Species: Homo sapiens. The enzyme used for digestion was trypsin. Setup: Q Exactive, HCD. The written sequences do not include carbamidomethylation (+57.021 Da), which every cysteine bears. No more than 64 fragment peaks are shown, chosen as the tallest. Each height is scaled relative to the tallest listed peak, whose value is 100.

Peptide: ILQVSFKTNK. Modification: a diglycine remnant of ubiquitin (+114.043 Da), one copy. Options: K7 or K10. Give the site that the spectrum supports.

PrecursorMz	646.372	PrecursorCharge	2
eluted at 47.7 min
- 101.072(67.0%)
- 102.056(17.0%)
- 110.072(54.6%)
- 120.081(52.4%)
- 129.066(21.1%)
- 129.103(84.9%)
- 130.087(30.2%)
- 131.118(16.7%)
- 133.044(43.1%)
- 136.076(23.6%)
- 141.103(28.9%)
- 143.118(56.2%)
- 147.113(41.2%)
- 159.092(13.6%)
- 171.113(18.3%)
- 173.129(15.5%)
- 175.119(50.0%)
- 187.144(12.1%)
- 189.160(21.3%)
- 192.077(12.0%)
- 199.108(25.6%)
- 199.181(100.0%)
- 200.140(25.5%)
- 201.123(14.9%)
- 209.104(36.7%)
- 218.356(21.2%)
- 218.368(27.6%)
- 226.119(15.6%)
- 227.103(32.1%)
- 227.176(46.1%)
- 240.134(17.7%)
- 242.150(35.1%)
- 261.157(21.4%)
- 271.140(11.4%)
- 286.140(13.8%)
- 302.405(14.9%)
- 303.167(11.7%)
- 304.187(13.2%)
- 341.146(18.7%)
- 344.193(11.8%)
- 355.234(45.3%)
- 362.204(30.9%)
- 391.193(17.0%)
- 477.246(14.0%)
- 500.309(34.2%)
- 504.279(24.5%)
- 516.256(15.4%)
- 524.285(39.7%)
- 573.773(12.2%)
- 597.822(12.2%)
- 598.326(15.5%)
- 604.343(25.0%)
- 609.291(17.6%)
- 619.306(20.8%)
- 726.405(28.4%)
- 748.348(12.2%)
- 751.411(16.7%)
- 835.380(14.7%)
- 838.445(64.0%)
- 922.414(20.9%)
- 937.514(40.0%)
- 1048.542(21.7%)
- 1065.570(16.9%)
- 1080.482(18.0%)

The modification lies on K7, hence ILQVSFK(gg)TNK. Fits K7, not K10: y1 at 147.113 and y3 at 362.204.

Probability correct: 99%
What each peak is: 147.11 = y1 +K, 261.16 = y2 +N, 362.20 = y3 +T, 604.34 = y4 +K(gg), 751.41 = y5 +F, 838.45 = y6 +S, 937.51 = y7 +V, 1065.57 = y8 +Q, 227.18 = b2 +IL, 355.23 = b3 +Q, 129.10 = y1-H2O, 130.09 = y1-NH3, 344.19 = y3-H2O, 1048.54 = y8-NH3, 524.29 = y8-H2O^2, 199.18 = a2, 477.25 = int SFK(gg), 101.07 = imm Q, 120.08 = imm F